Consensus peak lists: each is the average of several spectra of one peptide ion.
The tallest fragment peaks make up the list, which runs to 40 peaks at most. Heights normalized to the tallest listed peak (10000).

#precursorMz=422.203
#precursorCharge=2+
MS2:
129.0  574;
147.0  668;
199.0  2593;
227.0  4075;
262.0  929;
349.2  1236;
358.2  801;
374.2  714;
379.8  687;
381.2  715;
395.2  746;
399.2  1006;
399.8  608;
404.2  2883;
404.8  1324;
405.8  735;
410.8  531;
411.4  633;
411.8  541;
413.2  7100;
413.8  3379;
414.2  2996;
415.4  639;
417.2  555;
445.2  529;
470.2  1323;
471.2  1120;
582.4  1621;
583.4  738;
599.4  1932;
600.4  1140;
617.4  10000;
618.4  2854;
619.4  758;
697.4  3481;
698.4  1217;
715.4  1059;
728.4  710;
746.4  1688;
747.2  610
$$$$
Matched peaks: y1 at 147.0 | y2 at 262.0 | y3 at 399.2 | y4 at 470.2 | y5 at 617.4 | y6 at 746.4 | b2 at 227.0 | b3 at 374.2 | b4 at 445.2 | b5 at 582.4 | b6 at 697.4 | b6++ at 349.2 | y1-H2O at 129.0 | y3-H2O at 381.2 | y5-H2O at 599.4 | y6-H2O at 728.4 | a2 at 199.0 | a4 at 417.2 | prec-H2O++ at 413.2 | b5 13C at 583.4 | y5 13C at 618.4 | b6 13C at 698.4
Candidate: PEFAHDK
Probability correct: 99%
Order taken from the database: none

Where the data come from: Sample: Danio rerio. For these spectra the fragmentation method was CID. MS2 resolution: low (0.5 m/z tolerance).